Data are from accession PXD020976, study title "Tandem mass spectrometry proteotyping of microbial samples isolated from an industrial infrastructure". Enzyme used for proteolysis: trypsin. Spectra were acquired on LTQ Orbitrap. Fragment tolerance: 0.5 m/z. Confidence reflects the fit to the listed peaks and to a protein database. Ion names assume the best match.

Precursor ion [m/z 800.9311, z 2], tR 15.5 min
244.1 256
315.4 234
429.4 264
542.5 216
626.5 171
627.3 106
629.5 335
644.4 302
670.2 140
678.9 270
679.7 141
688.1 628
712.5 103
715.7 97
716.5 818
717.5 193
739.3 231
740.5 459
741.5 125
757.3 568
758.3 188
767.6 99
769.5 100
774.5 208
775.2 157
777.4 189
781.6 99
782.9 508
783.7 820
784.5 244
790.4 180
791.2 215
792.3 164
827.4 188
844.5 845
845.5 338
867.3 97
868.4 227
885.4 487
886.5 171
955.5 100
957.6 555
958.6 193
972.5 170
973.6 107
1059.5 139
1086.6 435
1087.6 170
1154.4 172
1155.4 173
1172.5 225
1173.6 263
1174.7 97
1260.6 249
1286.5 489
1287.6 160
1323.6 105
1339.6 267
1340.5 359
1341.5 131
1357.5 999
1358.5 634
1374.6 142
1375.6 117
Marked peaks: 244.1 y2, 315.4 y3, 429.4 y4, 542.5 y5, 626.5 b6-H2O, 629.5 y6, 644.4 b6, 688.1 y13++, 716.5 y7, 717.5 y7 iso1, 739.3 b7-H2O, 757.3 b7, 758.3 b7 iso1, 827.4 y8-NH3, 844.5 y8, 845.5 y8 iso1, 867.3 b8-H2O, 868.4 b8-NH3, 885.4 b8, 886.5 b8 iso1, 955.5 b9-NH3, 957.6 y9, 958.6 y9 iso1, 972.5 b9, 973.6 b9 iso1, 1059.5 b10, 1086.6 y10, 1087.6 y10 iso1, 1172.5 b11, 1173.6 y11, 1174.7 y11 iso1, 1260.6 y12, 1286.5 b12, 1287.6 b12 iso1, 1339.6 b13-H2O, 1357.5 b13, 1358.5 b13 iso1, 1374.6 y13, 1375.6 y13 iso1
Leading candidate: LINSSEIQSSLNAPK (near certain)
Molecular formula: C68H117N19O25; Calculated monoisotopic mass: 1599.8468 Da; Mass error: +0.5 ppm; Intensity explained: 70%; Bond coverage: 12 of 14; From protein: 60S ribosomal protein L4 (LEL_04160, A0A168H5P1); Position in protein: 297-311; Observed mass: 1599.848 Da; Order not fixed by the main ion series: P14-K15